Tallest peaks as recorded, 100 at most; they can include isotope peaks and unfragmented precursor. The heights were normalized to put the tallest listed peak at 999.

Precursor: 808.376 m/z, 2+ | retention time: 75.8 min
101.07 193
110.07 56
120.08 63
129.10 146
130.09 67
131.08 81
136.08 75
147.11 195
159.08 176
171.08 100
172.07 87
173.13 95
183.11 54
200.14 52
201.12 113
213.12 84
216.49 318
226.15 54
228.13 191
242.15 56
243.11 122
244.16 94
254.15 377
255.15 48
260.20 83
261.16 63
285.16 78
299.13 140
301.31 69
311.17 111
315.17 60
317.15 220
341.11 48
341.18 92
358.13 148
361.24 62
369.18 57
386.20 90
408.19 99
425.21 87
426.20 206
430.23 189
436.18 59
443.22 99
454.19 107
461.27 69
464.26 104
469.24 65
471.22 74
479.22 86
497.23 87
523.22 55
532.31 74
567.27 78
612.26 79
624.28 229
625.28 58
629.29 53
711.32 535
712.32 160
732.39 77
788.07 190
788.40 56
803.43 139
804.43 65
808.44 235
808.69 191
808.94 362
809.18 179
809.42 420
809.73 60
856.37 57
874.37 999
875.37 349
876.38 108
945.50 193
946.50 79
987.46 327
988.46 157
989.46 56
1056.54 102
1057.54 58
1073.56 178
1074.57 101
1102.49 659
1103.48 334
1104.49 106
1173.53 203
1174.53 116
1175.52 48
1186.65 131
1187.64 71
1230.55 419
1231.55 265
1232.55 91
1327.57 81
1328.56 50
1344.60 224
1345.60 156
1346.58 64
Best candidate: ASLNGADIYSGCCTLK
Confidence: almost certain
Molecular formula: C67H110N18O24S2
Calculated monoisotopic mass: 1614.7382 Da
Explained intensity: 59%
Bonds covered: 14 of 15
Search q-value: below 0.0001
Organism: Mus musculus
Stretches of unproven order: A1-S2
Fragment matches:
mz,ion
874.37,y8
1102.49,y10
711.32,y7
1230.55,y12
254.15,b3-18
875.37,y8 iso1
987.46,y9
1231.55,y12 iso1
624.28,y6
1344.60,y13
426.20,b5-17
1173.53,y11
147.11,y1
228.13,int. LN
159.08,b2
712.32,y7 iso1
988.46,y9 iso1
1345.60,y13 iso1
358.13,int. NGAD
129.10,y1-18
243.11,int. NGA
1174.53,y11 iso1
201.12,int. SL
876.38,y8 iso2
464.26,y4
443.22,b5
173.13,int. SL-28
244.16,a3
1232.55,y12 iso2
386.20,b4
497.23,b6-17
425.21,b5-18
172.07,int. NG
260.20,y2
131.08,a2
1327.57,y13-17
612.26,b7-17
567.27,y5
285.16,int. LNG
136.08,imm. Y
130.09,y1-17
361.24,y3
315.17,int. SLN
625.28,y6 iso1
369.18,b4-17
856.37,y8-18
989.46,y9 iso2
183.11,int. SL-18
629.29,b7
200.14,int. LN-28
1328.56,y13-17 iso1
255.15,b3-18 iso1

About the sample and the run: Taxon: Mus musculus. Label-free total protein approach proteomics comparing young (1 month) and aged (22 month) mouse brains. Hippocampus, frontal cortex and cerebellum from five animals per age group were analysed to assess age-related changes in energy metabolism and neurotransmission proteins. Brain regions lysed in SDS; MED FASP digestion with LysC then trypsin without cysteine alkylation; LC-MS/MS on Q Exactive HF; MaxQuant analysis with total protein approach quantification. Sample details: strain: C57BL/10J; extract: SDS lysate, MED FASP LysC and trypsin digest. The protein sample was treated with trypsin for digestion. Instrument used: Q Exactive HF. Fragmentation used: HCD.